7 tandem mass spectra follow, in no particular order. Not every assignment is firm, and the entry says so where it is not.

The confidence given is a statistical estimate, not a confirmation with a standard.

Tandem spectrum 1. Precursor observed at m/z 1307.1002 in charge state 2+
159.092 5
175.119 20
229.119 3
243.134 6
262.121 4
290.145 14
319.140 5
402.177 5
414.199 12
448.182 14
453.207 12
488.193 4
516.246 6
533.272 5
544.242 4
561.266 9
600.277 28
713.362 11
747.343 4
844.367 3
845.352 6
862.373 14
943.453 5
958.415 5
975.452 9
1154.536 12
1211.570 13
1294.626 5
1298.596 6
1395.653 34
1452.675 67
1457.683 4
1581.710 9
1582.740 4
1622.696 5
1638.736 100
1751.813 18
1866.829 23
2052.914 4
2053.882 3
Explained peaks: 175.119 [y1 +R] | 290.145 [y2 +D] | 453.207 [y3 +Y] | 600.277 [y4 +F] | 713.362 [y5 +I] | 943.453 [y7 +TE] | 1154.536 [y9 +PN] | 1211.570 [y10 +G] | 1298.596 [y11 +S] | 1395.653 [y12 +P] | 1452.675 [y13 +G] | 1581.710 [y14 +E] | 1638.736 [y15 +G] | 1751.813 [y16 +I] | 1866.829 [y17 +D] | 2052.914 [y18 +W] | 243.134 [b2 +LE] | 414.199 [b4 +GN] | 561.266 [b5 +F] | 747.343 [b6 +W] | 862.373 [b7 +D] | 975.452 [b8 +I] | 544.242 [b5-NH3] | 844.367 [b7-H2O] | 845.352 [b7-NH3] | 958.415 [b8-NH3] | 533.272 [a5] | 229.119 [internal-DI] | 319.140 [internal-GNF] | 448.182 [internal-EGNF] | 159.092 [imm W]
Match: LEGNFWDIGEGPSGPNTEIFYDR
ID confidence: 99%
Bonds covered: 18 of 22
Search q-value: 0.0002
Order not fixed by the main ion series: L1-E2, G3-N4, P15-N16, T17-E18

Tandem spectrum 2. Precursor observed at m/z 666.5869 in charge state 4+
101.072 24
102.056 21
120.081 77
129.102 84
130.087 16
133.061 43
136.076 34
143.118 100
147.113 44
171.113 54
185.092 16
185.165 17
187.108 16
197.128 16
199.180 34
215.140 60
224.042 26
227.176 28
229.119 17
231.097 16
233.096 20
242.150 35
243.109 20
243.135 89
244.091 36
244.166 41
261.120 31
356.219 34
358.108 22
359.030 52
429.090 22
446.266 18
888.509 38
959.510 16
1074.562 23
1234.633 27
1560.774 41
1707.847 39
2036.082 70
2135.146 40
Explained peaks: 147.113 [y1 +K] | 244.166 [y2 +P] | 1560.774 [y13] | 1707.847 [y14 +F] | 243.135 [b2 +LE] | 356.219 [b3 +L] | 129.102 [y1-H2O] | 130.087 [y1-NH3] | 215.140 [a2] | 101.072 [imm Q] | 102.056 [imm E] | 120.081 [imm F]
Match: LELLTEEQFNEMVKPEDM(ox)VKPK
ID confidence: 50%
Next best: LELLTEEQFNEM(ox)VKPEDMVKPK 40%
Localization is not certain.

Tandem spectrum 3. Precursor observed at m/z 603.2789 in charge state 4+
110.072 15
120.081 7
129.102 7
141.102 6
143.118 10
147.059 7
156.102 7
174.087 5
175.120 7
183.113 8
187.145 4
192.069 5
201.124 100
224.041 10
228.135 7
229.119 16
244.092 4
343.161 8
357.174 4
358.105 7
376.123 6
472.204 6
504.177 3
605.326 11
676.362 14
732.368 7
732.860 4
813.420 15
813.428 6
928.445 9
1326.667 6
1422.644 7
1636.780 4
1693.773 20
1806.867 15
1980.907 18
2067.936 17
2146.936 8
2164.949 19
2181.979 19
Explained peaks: 175.120 [y1 +R] | 605.326 [y5] | 676.362 [y6 +A] | 813.420 [y7 +H] | 928.445 [y8 +D] | 1326.667 [y12] | 732.368 [y13^2+ +H] | 1693.773 [y15 +DD] | 1806.867 [y16 +I] | 1980.907 [y17 +C[+71.0371]] | 2067.936 [y18 +S] | 2181.979 [y19 +N] | 229.119 [b2 +DI] | 343.161 [b3 +N] | 2164.949 [y19-NH3] | 201.124 [a2] | 228.135 [internal-IN] | 110.072 [imm H]
Match: DINSC[+71.0371]IDDHGEVLDHASETLR
ID confidence: 90%

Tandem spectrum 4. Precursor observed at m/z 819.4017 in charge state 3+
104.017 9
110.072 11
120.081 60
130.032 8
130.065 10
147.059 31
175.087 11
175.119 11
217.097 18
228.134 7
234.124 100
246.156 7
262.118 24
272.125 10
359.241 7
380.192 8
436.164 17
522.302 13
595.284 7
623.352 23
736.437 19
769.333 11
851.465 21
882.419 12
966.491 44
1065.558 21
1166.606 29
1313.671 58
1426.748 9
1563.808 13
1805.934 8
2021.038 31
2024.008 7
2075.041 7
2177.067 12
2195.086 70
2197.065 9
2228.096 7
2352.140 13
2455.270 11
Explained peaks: 175.119 [y1 +R] | 246.156 [y2 +A] | 359.241 [y3 +L] | 522.302 [y4 +Y] | 623.352 [y5 +T] | 736.437 [y6 +L] | 851.465 [y7 +D] | 966.491 [y8 +D] | 1065.558 [y9 +V] | 1166.606 [y10 +T] | 1313.671 [y11 +F] | 1426.748 [y12 +I] | 1563.808 [y13 +H] | 1805.934 [y15 +LE] | 2021.038 [y17 +SQ] | 2195.086 [y18 +C[+71.0371]] | 262.118 [b2 +NF] | 436.164 [b3 +C[+71.0371]] | 2177.067 [y18-H2O] | 234.124 [a2] | 380.192 [internal-LEH] | 110.072 [imm H] | 120.081 [imm F]
Match: NFC[+71.0371]SQLEHIFTVDDLTYLAR
ID confidence: 90%

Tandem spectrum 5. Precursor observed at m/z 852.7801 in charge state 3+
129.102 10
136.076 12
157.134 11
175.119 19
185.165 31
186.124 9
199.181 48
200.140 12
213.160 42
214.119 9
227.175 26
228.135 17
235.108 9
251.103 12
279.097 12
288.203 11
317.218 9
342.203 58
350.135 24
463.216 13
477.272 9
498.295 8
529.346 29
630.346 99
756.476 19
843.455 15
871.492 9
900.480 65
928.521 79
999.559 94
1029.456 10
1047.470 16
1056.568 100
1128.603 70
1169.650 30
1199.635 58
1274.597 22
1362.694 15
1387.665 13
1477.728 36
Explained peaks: 317.218 [y3 +GLK] | 630.346 [y6 +PSE] | 843.455 [y8 +NV] | 900.480 [y9 +G] | 999.559 [y10 +V] | 1056.568 [y11 +G] | 1169.650 [y12 +I] | 213.160 [b2 +VI] | 498.295 [b5 +VGE] | 1047.470 [b10] | 1274.597 [b12 +LN] | 1387.665 [b13 +I] | 129.102 [y1-H2O] | 1029.456 [b10-H2O] | 185.165 [a2] | 186.124 [internal-NV-CO] | 199.181 [internal-II-CO] | 200.140 [internal-LN-CO] | 214.119 [internal-NV] | 227.175 [internal-II] | 228.135 [internal-LN]
Match: VIVGEMTDDSLNIIGVGNVPSEGLK
ID confidence: 90%
Bonds covered: 11 of 24
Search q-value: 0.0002
Order not fixed by the main ion series: V1-I2, V3-E5, M6-S10, L11-N12, N18-V19, P20-E22, G23-K25

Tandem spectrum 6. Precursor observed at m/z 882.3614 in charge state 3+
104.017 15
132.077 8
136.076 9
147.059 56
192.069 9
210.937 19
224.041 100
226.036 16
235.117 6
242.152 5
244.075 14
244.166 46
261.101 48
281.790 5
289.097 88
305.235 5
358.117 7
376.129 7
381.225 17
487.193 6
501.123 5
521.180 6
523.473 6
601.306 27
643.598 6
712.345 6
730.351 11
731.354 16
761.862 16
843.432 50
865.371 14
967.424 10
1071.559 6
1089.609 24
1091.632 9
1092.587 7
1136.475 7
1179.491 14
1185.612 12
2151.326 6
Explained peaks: 244.166 [y2 +PK] | 381.225 [y3 +H] | 601.306 [y5 +GY] | 730.351 [y6 +E] | 843.432 [y7 +L] | 289.097 [b2 +NC[+71.0371]] | 376.129 [b3 +S] | 712.345 [y6-H2O] | 358.117 [b3-H2O] | 521.180 [b4-H2O] | 261.101 [a2] | 235.117 [internal-HP] | 487.193 [internal-EGYH] | 136.076 [imm Y]
Match: NC[+71.0371]SYC[+71.0371]SEDENC[+71.0371]NNLLEGYHPK
ID confidence: 90%

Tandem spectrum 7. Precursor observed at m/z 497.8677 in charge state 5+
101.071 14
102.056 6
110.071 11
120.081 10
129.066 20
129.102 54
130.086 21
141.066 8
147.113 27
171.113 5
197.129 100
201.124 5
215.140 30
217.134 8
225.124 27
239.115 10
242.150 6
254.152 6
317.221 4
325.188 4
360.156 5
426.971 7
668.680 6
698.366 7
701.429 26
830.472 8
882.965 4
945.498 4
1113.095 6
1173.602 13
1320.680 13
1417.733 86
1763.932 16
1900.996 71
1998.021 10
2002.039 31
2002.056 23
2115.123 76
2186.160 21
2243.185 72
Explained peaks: 147.113 [y1 +K] | 317.221 [y3 +AV] | 701.429 [y6 +IRD] | 830.472 [y7 +E] | 945.498 [y8 +D] | 1173.602 [y10 +DI] | 1320.680 [y11 +F] | 1417.733 [y12 +P] | 1763.932 [y15 +FAK] | 1900.996 [y16 +H] | 2002.039 [y17 +T] | 2115.123 [y18 +L] | 2186.160 [y19 +A] | 2243.185 [y20 +G] | 129.102 [y1-H2O] | 130.086 [y1-NH3] | 1113.095 [y20-H2O^2+] | 225.124 [b2-H2O] | 102.056 [a1] | 215.140 [a2] | 101.071 [internal-GA-CO] | 129.066 [internal-GA] | 171.113 [internal-LG] | 239.115 [internal-TH] | 242.150 [internal-LGA] | 360.156 [internal-PFD] | 110.071 [imm H] | 120.081 [imm F]
Match: ELGALTHFAKPFDIDEIRDAVK
ID confidence: 99%
Bonds covered: 14 of 21
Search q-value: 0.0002
Order not fixed by the main ion series: E1-L2, F8-K10, D13-I14, I17-D19, A20-V21

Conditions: Taxonomy: Bacillus subtilis subsp. subtilis str. 168. In-cell crosslinking mass spectrometry (DSSO crosslinker) and co-fractionation mass spectrometry were combined to identify protein–protein interactions in Bacillus subtilis 168. The interactions were then modelled with AlphaFold-Multimer. A whole-cell label-free proteome of untreated cells was used to estimate protein abundance. Cells lysed with lysozyme and sonication, proteins precipitated with chloroform/methanol, reduced, alkylated with acrylamide and digested with LysC/trypsin, then cleaned on C18 StageTips; 90 min reversed-phase nanoLC on a Q Exactive HF with HCD. The sample: strain: 168. Protease used: trypsin.